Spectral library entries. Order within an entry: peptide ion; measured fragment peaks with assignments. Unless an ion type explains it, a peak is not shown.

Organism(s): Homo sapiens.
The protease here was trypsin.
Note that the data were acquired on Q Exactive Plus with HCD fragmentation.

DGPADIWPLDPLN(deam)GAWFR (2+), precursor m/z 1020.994
120.081  7 "imm. F"
175.119  11 "y1"
226.117  7 "GPA internal"
270.107  13 "b3"
284.123  13 "PAD internal"
323.132  7 "b4-H2O"
341.148  24 "b4"
438.162  28 "b5-H2O"
456.173  23 "b5"
569.257  9 "b6"
636.327  66 "y5"
751.351  21 "y6"
755.337  12 "b7"
961.490  100 "y8"
963.485  12 "y17^2"
1286.658  59 "y11"
1472.735  13 "y12"
Estimated probability: 99%